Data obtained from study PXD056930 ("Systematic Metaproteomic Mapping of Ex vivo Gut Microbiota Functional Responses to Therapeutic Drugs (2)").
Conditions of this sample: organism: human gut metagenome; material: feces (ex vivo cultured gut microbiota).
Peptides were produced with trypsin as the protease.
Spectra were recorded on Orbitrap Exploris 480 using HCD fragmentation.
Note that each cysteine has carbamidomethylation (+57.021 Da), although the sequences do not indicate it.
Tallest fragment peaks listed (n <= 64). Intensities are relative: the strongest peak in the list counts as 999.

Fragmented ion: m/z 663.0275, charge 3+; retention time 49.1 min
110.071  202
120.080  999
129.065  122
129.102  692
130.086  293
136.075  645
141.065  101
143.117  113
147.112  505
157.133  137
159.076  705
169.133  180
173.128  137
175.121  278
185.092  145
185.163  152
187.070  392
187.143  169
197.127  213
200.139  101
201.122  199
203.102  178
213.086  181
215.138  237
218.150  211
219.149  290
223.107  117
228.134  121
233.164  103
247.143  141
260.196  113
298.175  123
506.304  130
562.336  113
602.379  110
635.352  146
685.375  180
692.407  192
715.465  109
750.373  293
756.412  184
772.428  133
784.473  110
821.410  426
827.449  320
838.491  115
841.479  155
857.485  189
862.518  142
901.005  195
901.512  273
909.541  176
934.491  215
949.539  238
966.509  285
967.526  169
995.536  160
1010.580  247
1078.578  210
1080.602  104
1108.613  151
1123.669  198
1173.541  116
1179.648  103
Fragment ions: y1 (147.112), y2 (260.196), y5 (602.379), y6 (715.465), y13++ (772.428), y15++ (857.485), y16++ (901.005), b2 (187.070), b11 (1173.541), y1-H2O (129.102), y1-NH3 (130.086), a2 (159.076), y16++ 13C (901.512)
Proposed peptide: DASGLIRDDTEVLDKVLK
Probability correct: 0.90
Chemical formula: C85H147N23O31
Theoretical neutral mass: 1986.0633 Da
Share of listed intensity explained: 27%
Likely interfering peptide: YSPDYTAEQLADEAFLR (3+), giving y4 (506.304), y5 (635.352), y6 (750.373), y7 (821.410), y8 (934.491)